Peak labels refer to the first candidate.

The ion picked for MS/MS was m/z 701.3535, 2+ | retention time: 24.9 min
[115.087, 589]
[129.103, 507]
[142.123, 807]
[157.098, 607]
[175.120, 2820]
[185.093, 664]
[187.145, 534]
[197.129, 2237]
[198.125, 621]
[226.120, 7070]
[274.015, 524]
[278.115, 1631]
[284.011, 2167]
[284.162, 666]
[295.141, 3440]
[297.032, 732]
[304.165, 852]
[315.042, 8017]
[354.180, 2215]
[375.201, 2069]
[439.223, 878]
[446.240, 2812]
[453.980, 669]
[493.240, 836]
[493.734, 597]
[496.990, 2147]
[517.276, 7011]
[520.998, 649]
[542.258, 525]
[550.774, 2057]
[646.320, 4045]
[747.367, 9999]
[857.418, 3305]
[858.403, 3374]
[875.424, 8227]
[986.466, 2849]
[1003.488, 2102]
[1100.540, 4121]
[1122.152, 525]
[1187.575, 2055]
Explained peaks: 175.120 = y(1) | 304.165 = y(2) | 375.201 = y(3) | 446.240 = y(4) | 517.276 = y(5) | 646.320 = y(6) | 747.367 = y(7) | 875.424 = y(8) | 1003.488 = y(9) | 1100.540 = y(10) | 550.774 = y(10)^2+ | 1187.575 = y(11) | 857.418 = y(8)-H2O | 858.403 = y(8)-NH3 | 986.466 = y(9)-NH3 | 493.240 = y(9)-H2O^2+ | 493.734 = y(9)-NH3^2+ | 542.258 = y(10)-NH3^2+ | 197.129 = b(2)-H2O | 284.162 = b(3)-H2O | 187.145 = a(2) | 157.098 = internal SP-CO | 185.093 = internal SP | 198.125 = internal PQ-CO | 226.120 = internal PQ | 354.180 = internal PQQ
Assignment: LTSPQQTEAAAER, near certain
Chemical formula: C57H96N18O23
Calculated monoisotopic mass: 1400.6896 Da
Explained intensity: 76%
Source protein: Ceramide kinase-like protein (CERKL, Q49MI3)
Organism: Homo sapiens
Residues whose order the peaks leave open: L1-T2

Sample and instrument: Sampled organism(s): Homo sapiens. The technique used to fragment the peptides was HCD.